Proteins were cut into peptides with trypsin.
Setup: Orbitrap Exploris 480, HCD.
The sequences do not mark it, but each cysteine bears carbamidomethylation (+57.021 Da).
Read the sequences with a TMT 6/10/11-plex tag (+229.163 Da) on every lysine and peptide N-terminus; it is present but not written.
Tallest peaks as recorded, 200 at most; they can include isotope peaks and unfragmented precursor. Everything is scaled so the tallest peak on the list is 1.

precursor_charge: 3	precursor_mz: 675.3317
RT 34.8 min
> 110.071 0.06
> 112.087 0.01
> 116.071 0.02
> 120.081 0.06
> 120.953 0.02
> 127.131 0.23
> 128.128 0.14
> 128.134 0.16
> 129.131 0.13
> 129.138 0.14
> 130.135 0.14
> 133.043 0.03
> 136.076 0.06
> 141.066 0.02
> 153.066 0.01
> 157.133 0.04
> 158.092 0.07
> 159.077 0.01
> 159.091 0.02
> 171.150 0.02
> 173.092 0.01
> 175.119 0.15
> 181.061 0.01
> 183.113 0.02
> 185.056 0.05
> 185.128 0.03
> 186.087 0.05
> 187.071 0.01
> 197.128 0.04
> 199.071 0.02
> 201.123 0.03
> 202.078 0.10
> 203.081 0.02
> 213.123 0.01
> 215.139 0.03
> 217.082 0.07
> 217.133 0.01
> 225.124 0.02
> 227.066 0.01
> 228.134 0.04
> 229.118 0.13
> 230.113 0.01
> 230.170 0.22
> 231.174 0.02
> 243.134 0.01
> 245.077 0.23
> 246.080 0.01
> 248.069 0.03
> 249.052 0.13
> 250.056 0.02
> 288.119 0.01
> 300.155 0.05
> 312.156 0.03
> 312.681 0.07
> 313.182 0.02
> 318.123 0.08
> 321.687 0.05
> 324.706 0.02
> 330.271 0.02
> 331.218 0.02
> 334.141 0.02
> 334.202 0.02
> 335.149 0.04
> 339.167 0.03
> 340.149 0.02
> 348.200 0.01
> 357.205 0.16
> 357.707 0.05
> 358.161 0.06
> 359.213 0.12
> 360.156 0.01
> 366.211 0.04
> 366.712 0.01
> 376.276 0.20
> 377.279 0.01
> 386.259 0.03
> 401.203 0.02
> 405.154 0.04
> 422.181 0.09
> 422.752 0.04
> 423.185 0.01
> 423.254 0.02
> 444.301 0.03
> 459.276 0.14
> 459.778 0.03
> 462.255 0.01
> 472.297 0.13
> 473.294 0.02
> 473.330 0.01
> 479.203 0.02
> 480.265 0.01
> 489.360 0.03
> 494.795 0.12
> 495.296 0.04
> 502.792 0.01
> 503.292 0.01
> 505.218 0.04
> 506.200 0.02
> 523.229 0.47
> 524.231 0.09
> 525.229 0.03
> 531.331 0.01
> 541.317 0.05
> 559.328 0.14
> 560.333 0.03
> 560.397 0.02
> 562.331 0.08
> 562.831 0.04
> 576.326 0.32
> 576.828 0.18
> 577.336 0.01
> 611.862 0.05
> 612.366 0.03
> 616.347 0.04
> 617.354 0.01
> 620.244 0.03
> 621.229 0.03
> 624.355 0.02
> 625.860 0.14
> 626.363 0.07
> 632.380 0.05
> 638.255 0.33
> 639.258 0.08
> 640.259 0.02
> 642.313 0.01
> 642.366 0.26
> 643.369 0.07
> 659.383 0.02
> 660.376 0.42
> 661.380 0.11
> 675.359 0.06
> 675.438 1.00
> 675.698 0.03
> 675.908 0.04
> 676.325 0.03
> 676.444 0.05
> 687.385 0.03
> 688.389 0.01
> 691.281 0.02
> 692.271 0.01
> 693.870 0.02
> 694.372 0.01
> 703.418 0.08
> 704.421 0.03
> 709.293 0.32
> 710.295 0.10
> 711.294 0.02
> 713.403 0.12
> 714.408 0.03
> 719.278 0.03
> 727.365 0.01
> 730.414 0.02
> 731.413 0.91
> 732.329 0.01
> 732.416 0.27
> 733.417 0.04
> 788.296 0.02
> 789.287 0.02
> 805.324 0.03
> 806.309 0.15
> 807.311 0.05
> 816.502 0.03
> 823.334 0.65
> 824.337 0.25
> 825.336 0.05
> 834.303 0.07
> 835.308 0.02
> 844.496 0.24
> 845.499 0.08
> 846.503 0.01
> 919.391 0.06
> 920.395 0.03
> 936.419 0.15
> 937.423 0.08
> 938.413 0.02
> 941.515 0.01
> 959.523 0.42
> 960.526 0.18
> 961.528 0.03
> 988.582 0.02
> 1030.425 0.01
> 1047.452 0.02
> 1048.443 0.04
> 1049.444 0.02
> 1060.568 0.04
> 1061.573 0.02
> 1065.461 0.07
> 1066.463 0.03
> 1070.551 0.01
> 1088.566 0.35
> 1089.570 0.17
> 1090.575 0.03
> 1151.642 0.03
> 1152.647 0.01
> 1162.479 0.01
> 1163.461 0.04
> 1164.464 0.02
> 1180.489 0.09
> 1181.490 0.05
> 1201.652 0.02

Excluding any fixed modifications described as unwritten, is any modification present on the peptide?
The answer is no.

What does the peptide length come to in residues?
A total of 16 residues.

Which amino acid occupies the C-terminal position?
It is arginine (R).

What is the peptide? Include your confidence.
EISTALDELNADTSCR 0.99

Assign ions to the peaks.
112.087 immonium R-NH3, 127.131 tag reporter, 128.128 tag reporter, 128.134 tag reporter, 129.131 tag reporter, 129.138 tag reporter, 130.135 tag reporter, 133.043 immonium C(cam), 157.133 int AL-CO, 158.092 y1-NH3, 159.077 int AD-CO, 173.092 int TA, 175.119 y1, 183.113 int IS-H2O, 185.128 int AL, 186.087 int NA, 187.071 int AD, 199.071 int DT-H2O, 201.123 int IS, 215.139 int EL-CO, 217.082 int DT, 225.124 int EL-H2O, 227.066 int DE-H2O, 228.134 int LN, 229.118 int LD, 230.170 cleaved tag, 231.174 cleaved tag isotope, 243.134 int EL, 245.077 int DE, 246.080 int DE isotope, 248.069 int SC, 288.119 int ADT, 300.155 int ALD, 318.123 y2-NH3, 331.218 a1, 335.149 y2, 340.149 int LDE-H2O, 358.161 int LDE, 359.213 b1, 401.203 int TALD, 405.154 y3-NH3, 422.181 y3, 423.185 y3 isotope, 444.301 a2, 472.297 b2, 505.218 y4-H2O, 506.200 y4-NH3, 523.229 y4, 524.231 y4 isotope, 531.331 a3, 541.317 b3-H2O, 559.328 b3, 560.333 b3 isotope, 620.244 y5-H2O, 621.229 y5-NH3, 632.380 a4, 638.255 y5, 639.258 y5 isotope, 640.259 y5 2nd isotope, 642.366 b4-H2O, 643.369 b4-H2O isotope, 660.376 b4, 661.380 b4 isotope, 691.281 y6-H2O, 692.271 y6-NH3, 703.418 a5, 704.421 a5 isotope, 709.293 y6, 710.295 y6 isotope, 711.294 y6 2nd isotope, 713.403 b5-H2O, 714.408 b5-H2O isotope, 731.413 b5, 732.416 b5 isotope, 733.417 b5 2nd isotope, 805.324 y7-H2O, 806.309 y7-NH3, 807.311 y7-NH3 isotope, 816.502 a6, 823.334 y7, 824.337 y7 isotope, 825.336 y7 2nd isotope, 844.496 b6, 845.499 b6 isotope, 846.503 b6 2nd isotope, 919.391 y8-NH3, 920.395 y8-NH3 isotope, 936.419 y8, 937.423 y8 isotope, 941.515 b7-H2O, 959.523 b7, 960.526 b7 isotope, 961.528 b7 2nd isotope, 1047.452 y9-H2O, 1048.443 y9-NH3, 1049.444 y9-NH3 isotope, 1060.568 a8, 1061.573 a8 isotope, 1065.461 y9, 1066.463 y9 isotope, 1070.551 b8-H2O, 1088.566 b8, 1089.570 b8 isotope, 1090.575 b8 2nd isotope, 1162.479 y10-H2O, 1163.461 y10-NH3, 1164.464 y10-NH3 isotope, 1180.489 y10, 1181.490 y10 isotope, 1201.652 b9

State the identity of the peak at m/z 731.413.
The peak at m/z 731.413 comes from b5, that is, the first 5 residues (EISTA), charge 1+.

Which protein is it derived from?
Enoyl-CoA hydratase (EU348_13070, A0A411DNW8, Chryseobacterium indologenes), residues 35 to 50.